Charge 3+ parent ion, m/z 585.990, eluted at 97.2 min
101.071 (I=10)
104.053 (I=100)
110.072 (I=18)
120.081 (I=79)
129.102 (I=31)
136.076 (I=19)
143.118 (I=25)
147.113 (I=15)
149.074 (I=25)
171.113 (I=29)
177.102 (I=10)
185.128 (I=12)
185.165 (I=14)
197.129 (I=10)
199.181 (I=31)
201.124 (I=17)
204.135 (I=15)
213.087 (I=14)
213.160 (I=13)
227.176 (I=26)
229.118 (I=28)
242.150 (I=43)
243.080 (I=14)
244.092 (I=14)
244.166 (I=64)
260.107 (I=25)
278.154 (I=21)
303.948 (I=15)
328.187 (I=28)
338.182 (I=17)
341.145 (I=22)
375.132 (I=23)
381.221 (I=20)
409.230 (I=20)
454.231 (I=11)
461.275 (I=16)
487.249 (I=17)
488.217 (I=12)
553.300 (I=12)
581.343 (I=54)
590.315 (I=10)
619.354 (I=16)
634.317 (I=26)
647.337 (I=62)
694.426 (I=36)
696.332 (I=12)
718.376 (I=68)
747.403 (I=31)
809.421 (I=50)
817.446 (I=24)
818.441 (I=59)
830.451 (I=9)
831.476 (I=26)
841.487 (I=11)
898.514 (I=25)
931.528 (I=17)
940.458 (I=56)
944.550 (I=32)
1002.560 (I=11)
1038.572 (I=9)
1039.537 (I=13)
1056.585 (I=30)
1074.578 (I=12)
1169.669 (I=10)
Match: MQDIVLGTGFLSIHPK, 99%
Intensity explained: 39% | Bonds covered: 12 of 15 | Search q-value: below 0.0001 | Protein's organism: Mus musculus | Neutral mass: 1754.948 Da
Peak annotations: 101.071 Imm-Q, 104.053 Imm-M, 110.072 Imm-H, 120.081 Imm-F, 129.102 y1-H2O, 147.113 y1, 243.080 b2-NH3, 244.166 y2, 260.107 b2, 328.187 int(DIV), 338.182 int(SIH), 375.132 b3, 381.221 y3, 461.275 int(FLSI), 488.217 b4, 581.343 y5, 694.426 y6, 841.487 y7, 898.514 y8, 1038.572 y10-H2O, 1056.585 y10, 1169.669 y11
Likely interfering peptide: GLALALFGGEPK, charge 2, m/z 586.84; its peaks: 171.113 b2, 242.150 b3, 487.249 y5, 634.317 y6, 747.403 y7, 818.441 y8, 931.528 y9, 1002.560 y10

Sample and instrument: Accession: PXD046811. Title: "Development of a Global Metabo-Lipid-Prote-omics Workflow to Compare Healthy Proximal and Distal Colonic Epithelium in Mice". This one is from Mus musculus. Recorded for this sample: genotype: wild type; health: healthy. Digestion of the proteins employed trypsin. These are HCD spectra acquired on Q Exactive HF-X.